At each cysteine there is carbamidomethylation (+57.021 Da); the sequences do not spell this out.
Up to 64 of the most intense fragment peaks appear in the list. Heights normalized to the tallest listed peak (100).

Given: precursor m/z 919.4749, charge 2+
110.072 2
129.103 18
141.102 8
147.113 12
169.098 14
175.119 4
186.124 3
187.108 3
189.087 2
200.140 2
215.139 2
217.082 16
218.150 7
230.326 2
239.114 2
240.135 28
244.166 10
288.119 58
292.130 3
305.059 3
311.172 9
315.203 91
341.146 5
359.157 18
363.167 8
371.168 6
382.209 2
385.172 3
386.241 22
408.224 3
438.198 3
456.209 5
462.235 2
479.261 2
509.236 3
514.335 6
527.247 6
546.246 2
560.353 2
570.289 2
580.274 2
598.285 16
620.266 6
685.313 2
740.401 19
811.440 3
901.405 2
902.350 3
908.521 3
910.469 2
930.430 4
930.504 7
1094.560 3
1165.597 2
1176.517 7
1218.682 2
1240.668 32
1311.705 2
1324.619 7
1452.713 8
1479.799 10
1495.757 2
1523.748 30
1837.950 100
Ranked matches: {"SEAAPAAPAAAPPAEKAPAK + a sodium ion in place of a proton (+21.982 Da) (site open)": "probable, 90%"}
From protein: Histone H1.2 (H1-2, P15864); Position in protein: 2-21; Taxon: Mus musculus; Precursor neutral mass: 1836.935 Da
Explained peaks: y1-H2O = 129.103, internal AP-CO = 141.102, y1 = 147.113, internal AP = 169.098, a2 = 189.087, y2-H2O = 200.140, b2 = 217.082, y2 = 218.150, internal AAP = 240.135, b3 = 288.119, internal AAPA = 311.172, y3 = 315.203, b4-H2O = 341.146, b4 = 359.157, y4 = 386.241, internal PAAPA = 408.224, b5-H2O = 438.198, b5 = 456.209, internal PAAPAA = 479.261, b6-H2O = 509.236, y5 = 514.335, b6 = 527.247, a7 = 570.289, b7-H2O = 580.274, b7 = 598.285, y16 2+ = 740.401, y18 2+ = 811.440, p-H2O 2+ = 910.469, y9 = 930.504, y13 = 1240.668, y14 = 1311.705, b15 = 1324.619, b16 = 1452.713, y16 = 1479.799, a17 = 1495.757, b17 = 1523.748, p = 1837.950

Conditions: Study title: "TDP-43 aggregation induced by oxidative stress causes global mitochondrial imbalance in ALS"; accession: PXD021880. The sample under study is from Mus musculus. Proteins were digested with trypsin. The mass spectrometer was Q Exactive HF. Processing: isotope clusters collapsed and converted to charge 1; other peaks left as measured.